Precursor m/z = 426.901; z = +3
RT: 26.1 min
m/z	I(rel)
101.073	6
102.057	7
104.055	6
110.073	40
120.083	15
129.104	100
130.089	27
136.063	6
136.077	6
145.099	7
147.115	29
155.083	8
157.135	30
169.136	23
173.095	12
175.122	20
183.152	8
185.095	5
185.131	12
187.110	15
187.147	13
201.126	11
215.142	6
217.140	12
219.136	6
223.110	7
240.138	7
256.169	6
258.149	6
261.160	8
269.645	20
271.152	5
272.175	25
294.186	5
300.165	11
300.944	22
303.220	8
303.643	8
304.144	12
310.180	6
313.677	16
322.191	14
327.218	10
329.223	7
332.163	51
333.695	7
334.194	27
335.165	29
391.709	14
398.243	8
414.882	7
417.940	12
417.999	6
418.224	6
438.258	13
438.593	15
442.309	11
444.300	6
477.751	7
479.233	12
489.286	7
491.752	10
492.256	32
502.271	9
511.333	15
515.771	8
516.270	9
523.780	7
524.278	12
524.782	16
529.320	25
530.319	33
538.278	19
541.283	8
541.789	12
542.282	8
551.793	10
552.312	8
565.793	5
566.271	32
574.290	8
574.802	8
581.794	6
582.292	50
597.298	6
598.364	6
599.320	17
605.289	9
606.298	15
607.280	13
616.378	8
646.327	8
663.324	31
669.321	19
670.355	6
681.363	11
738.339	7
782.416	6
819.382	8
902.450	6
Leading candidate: KVTISSPSM[Oxidation]ANK
P(correct): 0.99
Modified residues: oxidation on M9; Calculated mass: 1277.6649 Da; Matched intensity: 28%; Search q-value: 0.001; Species: Carnobacterium maltaromaticum
Interpreted peaks: 129.104 = y1-18 | 332.163 = y6(2+) | 566.271 = y5 | 663.324 = y6 | 147.115 = y1 | 130.089 = y1-17 | 599.320 = y6-64 | 511.333 = b5-18 | 479.233 = y4 | 442.309 = b4 | 300.165 = y6-64(2+) | 502.271 = y5-64 | 261.160 = y2 | 616.378 = b6 | 819.382 = y8-18 | 329.223 = b3 | 598.364 = b6-18 | 256.169 = b5-18(2+) | 104.055 = immonium M

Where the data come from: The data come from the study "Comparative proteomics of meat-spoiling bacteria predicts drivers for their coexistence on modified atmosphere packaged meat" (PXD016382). Recorded for this sample: material: bacterial cells; medium: meat simulation medium; time: exponential growth phase. Proteins were proteolysed with trypsin. Measured on Q Exactive HF-X (HCD).